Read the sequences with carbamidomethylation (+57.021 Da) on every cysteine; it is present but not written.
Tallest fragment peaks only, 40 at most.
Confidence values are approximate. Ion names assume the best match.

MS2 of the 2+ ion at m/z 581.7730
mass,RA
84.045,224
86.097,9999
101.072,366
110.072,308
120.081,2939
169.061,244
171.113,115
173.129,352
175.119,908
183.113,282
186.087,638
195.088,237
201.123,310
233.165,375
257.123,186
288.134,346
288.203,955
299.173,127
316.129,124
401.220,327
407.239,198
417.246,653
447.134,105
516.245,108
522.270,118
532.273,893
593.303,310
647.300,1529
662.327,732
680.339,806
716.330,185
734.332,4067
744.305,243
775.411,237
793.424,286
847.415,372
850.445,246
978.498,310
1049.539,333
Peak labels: y1 +R (175.119); y2 +L (288.203); y3 +E (417.246); y4 +D (532.273); y5 +D (647.300); y6 +S (734.332); y7 +L (847.415); b2 +[Gln->pyro-Glu]-QG (169.061); b3 +F (316.129); b5 +LS (516.245); a1 (84.045); a3 (288.134); LS-CO internal (173.129); LS-H2O internal (183.113); LS internal (201.123); SDDE internal (447.134); imm(L/I) (86.097); imm(Q) (101.072); imm(F) (120.081)
Rank 1: [Gln->pyro-Glu]-QGFLSDDELR (confidence 0.99)
Formula: C50H75N13O19 | Mass error: +1.1 ppm | Matched intensity: 80% | Neutral mass: 1161.531 Da | Order not shown by the fragments: Q1-G2

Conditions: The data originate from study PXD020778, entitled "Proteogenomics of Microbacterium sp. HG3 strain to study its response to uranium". Organism: Microbacterium sp. The sample: strain: HG3. Protease used: trypsin. Run on Q Exactive HF.